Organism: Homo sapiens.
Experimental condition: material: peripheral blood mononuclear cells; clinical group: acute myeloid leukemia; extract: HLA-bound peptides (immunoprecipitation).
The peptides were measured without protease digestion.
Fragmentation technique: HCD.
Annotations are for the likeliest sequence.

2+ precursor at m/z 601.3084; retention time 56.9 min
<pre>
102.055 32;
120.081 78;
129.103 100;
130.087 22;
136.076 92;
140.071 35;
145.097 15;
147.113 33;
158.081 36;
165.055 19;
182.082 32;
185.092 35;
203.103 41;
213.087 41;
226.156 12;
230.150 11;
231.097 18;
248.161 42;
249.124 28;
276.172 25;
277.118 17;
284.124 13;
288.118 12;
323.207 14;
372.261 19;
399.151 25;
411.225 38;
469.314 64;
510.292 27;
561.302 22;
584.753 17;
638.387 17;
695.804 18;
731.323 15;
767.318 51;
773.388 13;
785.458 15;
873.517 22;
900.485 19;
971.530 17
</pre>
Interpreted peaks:
- y1, 147.113
- y2, 248.161
- y3, 411.225
- y4, 510.292
- y5, 638.387
- y6, 785.458
- y7, 900.485
- y8, 971.530
- b2, 231.097
- y1-H2O, 129.103
- y1-NH3, 130.087
- y2-H2O, 230.150
- b2-H2O, 213.087
- b3-H2O, 284.124
- b4-H2O, 399.151
- b7-H2O, 773.388
- a1, 102.055
- a2, 203.103
- FK internal, 276.172
- TAD internal, 288.118
- imm. F, 120.081
- imm. Y, 136.076
First choice: ETADFKVYTK
Reliability: 99%
Modified residues: none; Formula: C55H84N12O18; Calculated mass: 1200.6027 Da; Matched intensity: 61%; Backbone bonds with an ion: 8 of 9; From protein: Filamin-A (FLNA, P21333); Order not shown by the fragments: E1-T2